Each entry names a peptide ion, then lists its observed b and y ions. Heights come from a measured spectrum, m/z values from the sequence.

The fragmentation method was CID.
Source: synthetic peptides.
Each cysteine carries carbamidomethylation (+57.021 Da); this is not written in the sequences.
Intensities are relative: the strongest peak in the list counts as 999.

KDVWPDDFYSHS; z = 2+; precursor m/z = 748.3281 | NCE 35
243.109 30 y2
244.129 50 b2
330.141 40 y3
343.198 50 b3
484.193 20 y8 2+
493.204 40 y4
529.277 330 b4
577.233 20 y9 2+
626.330 20 b5
627.277 10 b10 2+
640.273 200 y5
695.807 310 b11 2+
741.357 80 b6
755.299 50 y6
856.384 180 b7
870.326 40 y7
967.379 999 y8
1003.452 40 b8
1153.458 210 y9
1166.515 110 b9
1252.527 80 y10
1253.547 210 b10
1367.554 120 y11

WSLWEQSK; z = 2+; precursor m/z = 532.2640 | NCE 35
234.145 160 y2
246.127 80 y4 2+
274.119 300 b2
339.166 20 y5 2+
362.203 170 y3
387.203 90 b3
395.708 70 y6 2+
439.224 30 y7 2+
491.246 370 y4
573.282 80 b4
677.325 799 y5
702.325 110 b5
790.409 999 y6
830.383 50 b6
877.441 310 y7
917.415 100 b7

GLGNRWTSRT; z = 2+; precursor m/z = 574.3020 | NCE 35
363.199 118 y3
464.246 353 y4
489.249 118 y8 2+
498.278 353 b5
514.773 999 b9 2+
545.791 118 y9 2+
650.326 529 y5
684.358 118 b6
785.405 235 b7
872.437 176 b8

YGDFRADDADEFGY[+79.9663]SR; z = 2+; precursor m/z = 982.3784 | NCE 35
470.693 20 b8 2+
483.187 20 b4
512.692 80 y8 2+
562.202 60 y4
570.206 10 y9 2+
628.247 30 b11 2+
639.289 60 b5
709.271 160 y5
710.326 30 b6
730.292 20 b13 2+
741.288 60 y12 2+
814.823 999 y13 2+
825.353 250 b7
838.313 130 y6
851.807 80 b14 2+
872.336 150 y14 2+
895.323 50 b15 2+
900.847 110 y15 2+
940.380 410 b8
953.340 140 y7
1011.417 40 b9
1024.377 450 y8
1126.444 360 b10
1139.404 250 y9
1254.431 60 y10
1255.486 80 b11
1325.468 80 y11
1402.555 50 b12
1459.576 20 b13
1702.606 20 b14
1789.638 40 b15